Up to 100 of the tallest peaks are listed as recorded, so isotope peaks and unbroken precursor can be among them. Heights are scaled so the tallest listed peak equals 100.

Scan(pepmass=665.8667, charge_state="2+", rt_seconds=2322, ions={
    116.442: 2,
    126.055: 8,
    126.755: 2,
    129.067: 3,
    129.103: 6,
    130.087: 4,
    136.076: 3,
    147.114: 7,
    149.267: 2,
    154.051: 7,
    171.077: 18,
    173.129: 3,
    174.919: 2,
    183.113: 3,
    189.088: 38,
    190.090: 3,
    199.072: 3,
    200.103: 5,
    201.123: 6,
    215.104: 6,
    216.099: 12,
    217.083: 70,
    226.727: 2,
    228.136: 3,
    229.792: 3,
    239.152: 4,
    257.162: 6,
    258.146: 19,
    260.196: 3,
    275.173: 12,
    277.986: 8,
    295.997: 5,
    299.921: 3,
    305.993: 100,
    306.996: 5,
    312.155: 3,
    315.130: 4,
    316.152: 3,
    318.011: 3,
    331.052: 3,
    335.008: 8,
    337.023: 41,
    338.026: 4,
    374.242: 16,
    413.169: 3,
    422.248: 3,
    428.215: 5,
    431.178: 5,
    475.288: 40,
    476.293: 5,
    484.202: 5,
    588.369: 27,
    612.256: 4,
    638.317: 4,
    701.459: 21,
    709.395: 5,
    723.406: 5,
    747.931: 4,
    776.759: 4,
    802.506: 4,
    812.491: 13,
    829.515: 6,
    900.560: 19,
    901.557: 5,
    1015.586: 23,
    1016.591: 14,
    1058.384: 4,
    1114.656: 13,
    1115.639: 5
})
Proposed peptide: SQ(+0.98)VDAQLLTVQK
Certainty: 0.99
Also possible: n/a
Chemical formula: C57H99N15O21 | Mass error: +3.6 ppm | Protein match: E3 ubiquitin-protein ligase BRE1B (RNF40, O75150) | Location: 819-830 | Protein's organism: Homo sapiens | Observed mass: 1329.719 Da | Order not shown by the fragments: S1-Q2
Peak annotations:
217.083,b2
475.288,y4
189.088,a2
588.369,y5
1015.586,y9
701.459,y6
258.146,y2-NH3
900.560,y8
374.242,y3
1016.591,y9 M+1
1114.656,y10
812.491,y7-NH3
275.173,y2
147.114,y1
829.515,y7
129.103,y1-H2O
215.104,int. VD
201.123,int. TV
257.162,y2-H2O
200.103,int. AQ
484.202,b5-H2O
476.293,y4 M+1
431.178,b4
428.215,int. DAQL
901.557,y8 M+1
612.256,b6-H2O
130.087,y1-NH3
315.130,int. DAQ
316.152,b3
199.072,b2-H2O
413.169,b4-H2O
228.136,int. VQ
190.090,a2 M+1
183.113,int. TV-H2O
173.129,int. TV-CO

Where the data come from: The sample was sourced from Homo sapiens. Proteolysis: trypsin. The experiment used HCD for fragmentation.